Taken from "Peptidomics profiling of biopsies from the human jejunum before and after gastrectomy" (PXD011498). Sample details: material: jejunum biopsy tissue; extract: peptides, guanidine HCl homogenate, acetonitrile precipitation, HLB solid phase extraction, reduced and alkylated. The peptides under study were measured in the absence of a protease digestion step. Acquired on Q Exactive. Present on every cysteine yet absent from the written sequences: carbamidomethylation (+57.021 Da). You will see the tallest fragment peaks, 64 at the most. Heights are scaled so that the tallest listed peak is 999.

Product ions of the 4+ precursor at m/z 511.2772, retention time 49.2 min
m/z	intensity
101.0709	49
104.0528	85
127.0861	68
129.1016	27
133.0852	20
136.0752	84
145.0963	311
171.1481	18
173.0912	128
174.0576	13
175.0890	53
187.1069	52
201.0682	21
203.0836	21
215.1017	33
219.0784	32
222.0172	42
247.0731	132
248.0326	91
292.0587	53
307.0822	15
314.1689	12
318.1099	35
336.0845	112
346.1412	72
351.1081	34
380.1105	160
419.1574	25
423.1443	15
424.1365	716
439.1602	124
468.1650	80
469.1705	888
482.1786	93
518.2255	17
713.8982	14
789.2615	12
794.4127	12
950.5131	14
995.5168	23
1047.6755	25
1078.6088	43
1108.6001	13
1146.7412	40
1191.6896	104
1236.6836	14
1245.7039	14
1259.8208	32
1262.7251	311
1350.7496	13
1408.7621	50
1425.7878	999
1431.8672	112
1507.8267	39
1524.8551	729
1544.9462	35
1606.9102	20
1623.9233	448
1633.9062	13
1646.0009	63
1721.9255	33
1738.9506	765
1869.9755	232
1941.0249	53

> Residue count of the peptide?
A total of 18 residues.

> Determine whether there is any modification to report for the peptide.
None to report.

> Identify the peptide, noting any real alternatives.
TAMDVVYALKRQGRTLYG (99%)

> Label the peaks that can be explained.
101.0709 is imm(Q), 104.0528 is imm(M), 136.0752 is imm(Y), 145.0963 is a2, 173.0912 is b2, 175.0890 is AM-CO internal, 187.1069 is DV-CO internal, 203.0836 is AM internal, 215.1017 is DV internal, 219.0784 is MD-CO internal, 247.0731 is MD internal, 314.1689 is DVV internal, 318.1099 is AMD internal, 346.1412 is MDV internal, 419.1574 is b4, 518.2255 is b5, 794.4127 is y7, 950.5131 is y8, 1078.6088 is y9, 1191.6896 is y10, 1245.7039 is y11-NH3, 1262.7251 is y11, 1408.7621 is y12-NH3, 1425.7878 is y12, 1507.8267 is y13-NH3, 1524.8551 is y13, 1606.9102 is y14-NH3, 1623.9233 is y14, 1721.9255 is y15-NH3, 1738.9506 is y15, 1869.9755 is y16, 1941.0249 is y17

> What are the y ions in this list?
y7, y8, y9, y10, y11, y12, y13, y14, y15, y16 and y17.

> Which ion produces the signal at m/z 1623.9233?
That's y14 at m/z 1623.9233, in other words the last 14 residues (VVYALKRQGRTLYG), charge 1+.